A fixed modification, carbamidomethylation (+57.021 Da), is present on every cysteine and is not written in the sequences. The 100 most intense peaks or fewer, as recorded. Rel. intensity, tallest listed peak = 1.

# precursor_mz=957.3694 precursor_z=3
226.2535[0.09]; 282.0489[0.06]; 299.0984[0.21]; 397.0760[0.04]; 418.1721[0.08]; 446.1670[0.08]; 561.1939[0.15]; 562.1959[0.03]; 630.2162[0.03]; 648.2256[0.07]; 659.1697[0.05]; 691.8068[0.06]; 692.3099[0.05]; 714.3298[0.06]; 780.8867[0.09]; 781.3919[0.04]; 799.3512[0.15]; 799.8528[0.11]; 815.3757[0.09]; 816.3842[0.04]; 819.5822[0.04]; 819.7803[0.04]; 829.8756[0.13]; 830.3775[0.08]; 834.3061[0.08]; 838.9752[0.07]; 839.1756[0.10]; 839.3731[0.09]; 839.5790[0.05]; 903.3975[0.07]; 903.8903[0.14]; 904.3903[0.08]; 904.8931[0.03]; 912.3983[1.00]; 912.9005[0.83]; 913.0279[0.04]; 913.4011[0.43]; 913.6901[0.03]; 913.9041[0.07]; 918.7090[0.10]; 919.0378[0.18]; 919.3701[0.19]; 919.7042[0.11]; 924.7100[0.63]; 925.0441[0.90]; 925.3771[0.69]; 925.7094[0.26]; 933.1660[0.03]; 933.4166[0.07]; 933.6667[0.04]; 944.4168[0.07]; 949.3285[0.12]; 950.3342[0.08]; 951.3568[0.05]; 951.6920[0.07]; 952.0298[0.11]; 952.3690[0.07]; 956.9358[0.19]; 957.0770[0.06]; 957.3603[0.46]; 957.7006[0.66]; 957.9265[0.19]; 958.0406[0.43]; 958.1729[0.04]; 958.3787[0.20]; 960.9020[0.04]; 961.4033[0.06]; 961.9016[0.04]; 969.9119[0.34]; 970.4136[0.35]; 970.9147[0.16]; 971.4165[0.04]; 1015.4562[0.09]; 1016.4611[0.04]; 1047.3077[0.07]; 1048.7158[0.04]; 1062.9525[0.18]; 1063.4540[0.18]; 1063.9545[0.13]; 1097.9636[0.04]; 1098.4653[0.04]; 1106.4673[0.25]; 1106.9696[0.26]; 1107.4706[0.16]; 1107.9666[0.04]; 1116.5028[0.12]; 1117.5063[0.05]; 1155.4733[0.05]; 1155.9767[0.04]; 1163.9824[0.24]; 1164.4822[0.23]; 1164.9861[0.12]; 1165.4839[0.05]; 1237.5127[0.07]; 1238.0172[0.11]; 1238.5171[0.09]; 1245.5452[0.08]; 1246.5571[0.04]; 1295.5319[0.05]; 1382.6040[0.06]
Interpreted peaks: 714.33 [y6], 815.38 [y7 +T], 944.42 [y8 +E], 1015.46 [y9 +A], 1116.50 [y10 +T], 1245.55 [y11 +E], 1382.60 [y12 +H], 691.81 [y12++], 799.35 [y14++ +SQ], 912.40 [y16++ +PE], 969.91 [y17++ +D], 1062.95 [y18++ +W], 1106.47 [y19++ +S], 1163.98 [y20++ +D], 1237.51 [y21++ +F], 282.05 [b2 +NS[Phospho]], 397.08 [b3 +D], 659.17 [b5 +FD], 1047.31 [b8 +SWD], 903.40 [y16-H2O++], 903.89 [y16-NH3++], 960.90 [y17-H2O++], 961.40 [y17-NH3++], 1155.47 [y20-NH3++], 299.10 [b3-H3PO4], 446.17 [b4-H3PO4], 561.19 [b5-H3PO4], 648.23 [b6-H3PO4], 834.31 [b7-H3PO4], 949.33 [b8-H3PO4], 924.71 [p-H3PO4+++], 951.36 [p-H2O+++], 562.20 [b5-H3PO4 isotope], 692.31 [y12++ isotope], 799.85 [y14++ isotope], 816.38 [y7 isotope], 904.39 [y16-NH3++ isotope], 904.89 [y16-NH3++ 2nd isotope], 912.90 [y16++ isotope], 913.40 [y16++ 2nd isotope], 913.90 [y16++ 3rd isotope], 925.04 [p-H3PO4+++ isotope], 925.38 [p-H3PO4+++ 2nd isotope], 925.71 [p-H3PO4+++ 3rd isotope], 950.33 [b8-H3PO4 isotope], 951.69 [p-H2O+++ isotope], 952.03 [p-H2O+++ 2nd isotope], 952.37 [p-H2O+++ 3rd isotope], 961.90 [y17-NH3++ isotope], 970.41 [y17++ isotope], 970.91 [y17++ 2nd isotope], 971.42 [y17++ 3rd isotope], 1016.46 [y9 isotope], 1063.45 [y18++ isotope], 1063.95 [y18++ 2nd isotope], 1106.97 [y19++ isotope], 1107.47 [y19++ 2nd isotope], 1107.97 [y19++ 3rd isotope], 1117.51 [y10 isotope], 1155.98 [y20-NH3++ isotope], 1164.48 [y20++ isotope], 1164.99 [y20++ 2nd isotope], 1165.48 [y20++ 3rd isotope], 1238.02 [y21++ isotope], 1238.52 [y21++ 2nd isotope], 1246.56 [y11 isotope]
Proposed peptides:
* NS[Phospho]DFDSWDPESQHETAETSNSNHR, probability 0.99
Chemical formula: C113H161N36O51P
Theoretical neutral mass: 2869.0849 Da
Error: +0.5 ppm
Bond coverage: 15 of 23

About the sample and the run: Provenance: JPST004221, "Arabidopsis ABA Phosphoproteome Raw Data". Organism of origin: Arabidopsis thaliana. Recorded for this sample: strain: Col-0; genotype: wild type; material: root; treatment: abscisic acid (ABA); dose: 50 µM; time: 0 min; extract: phosphopeptide enrichment (HAMMOC). The protein sample was treated with trypsin for digestion. MS/MS on Q Exactive, fragmentation by HCD.